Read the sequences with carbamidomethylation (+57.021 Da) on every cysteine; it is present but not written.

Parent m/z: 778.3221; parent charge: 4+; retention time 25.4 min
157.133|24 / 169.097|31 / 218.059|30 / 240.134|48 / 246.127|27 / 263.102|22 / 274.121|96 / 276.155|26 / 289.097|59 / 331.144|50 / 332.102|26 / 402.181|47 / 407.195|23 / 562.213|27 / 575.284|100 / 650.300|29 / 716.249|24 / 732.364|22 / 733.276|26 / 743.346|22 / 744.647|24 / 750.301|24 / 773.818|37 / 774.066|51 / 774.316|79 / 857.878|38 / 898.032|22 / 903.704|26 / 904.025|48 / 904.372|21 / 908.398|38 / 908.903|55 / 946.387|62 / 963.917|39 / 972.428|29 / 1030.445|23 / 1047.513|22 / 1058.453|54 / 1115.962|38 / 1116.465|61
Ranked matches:
- LCGACGNFDGDQTNDWHDSQEKPAMEK, 0.99
PTMs: only the fixed ones
Precursor error: -0.2 ppm
Cleavages seen: 16 of 26
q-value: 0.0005
Order taken from the database: L1-C2, G6-N7, G10-D11, N14-D15, H17-D18, S19-K22, P23-A24, E26-K27
Peak identities:
575.284: y5
274.121: b2
774.316: prec-NH3++++ isotope
946.387: y25+++
1116.465: y19++ isotope
289.097: int(CGA)
908.903: y15++ isotope
1058.453: y18++
774.066: prec-NH3++++
331.144: b3
402.181: b4
963.917: y16-NH3++
908.398: y15++
1115.962: y19++
857.878: y14++
773.818: prec-H2O++++
169.097: int(PA)
218.059: int(CG)
650.300: y11++
972.428: y16++
562.213: b5
246.127: a2
903.704: y23+++
332.102: int(CGN)
733.276: b7
276.155: y2
716.249: b7-NH3
407.195: y3
263.102: int(FD)
743.346: y12++
1047.513: y9

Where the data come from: For digestion, trypsin was used. The technique used to fragment the peptides was HCD.